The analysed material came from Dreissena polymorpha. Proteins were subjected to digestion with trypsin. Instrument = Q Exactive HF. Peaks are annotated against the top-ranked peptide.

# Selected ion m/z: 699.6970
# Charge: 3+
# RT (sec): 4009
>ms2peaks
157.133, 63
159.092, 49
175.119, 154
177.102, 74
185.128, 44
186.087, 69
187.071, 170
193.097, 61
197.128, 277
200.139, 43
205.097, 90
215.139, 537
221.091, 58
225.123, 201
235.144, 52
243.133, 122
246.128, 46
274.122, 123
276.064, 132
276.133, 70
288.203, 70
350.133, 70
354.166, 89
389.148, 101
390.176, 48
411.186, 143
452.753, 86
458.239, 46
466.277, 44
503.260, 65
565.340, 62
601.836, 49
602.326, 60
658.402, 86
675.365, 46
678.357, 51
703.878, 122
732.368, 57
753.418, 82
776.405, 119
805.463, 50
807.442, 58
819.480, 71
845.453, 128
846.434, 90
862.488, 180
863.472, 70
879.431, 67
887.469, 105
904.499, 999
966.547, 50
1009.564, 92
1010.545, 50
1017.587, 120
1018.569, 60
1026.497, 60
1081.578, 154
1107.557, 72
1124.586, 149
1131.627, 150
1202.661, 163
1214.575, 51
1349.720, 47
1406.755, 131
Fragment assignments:
ion	m/z
y_7	904.499
a_2	215.139
b_2-H2O	225.123
int. EG	187.071
y_10	1202.661
y_9	1131.627
b_4-H2O	411.186
y_12	1406.755
b_2	243.133
y_12++	703.878
y_8	1017.587
y_7-NH3	887.469
int. GF	205.097
b_3-H2O	354.166
y_7++	452.753
y_13++	753.418
int. GF-CO	177.102
int. EGY	350.133
y_15++	863.472
int. GFA	276.133
int. AN	186.087
y_4	565.340
int. GY-CO	193.097
int. GY	221.091
y_6	807.442
y_10++	601.836
int. GFAN	390.176
y_11	1349.720
y_11++	675.365
y_3	466.277
Candidates, best first:
  ELEGYVGFANLPNQVYRK | confident
Chemical formula: C96H145N25O28; Calculated monoisotopic mass: 2096.0691 Da; Matched intensity: 58%; Cleavages seen: 12 of 17; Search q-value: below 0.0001; Measured neutral mass: 2096.069 Da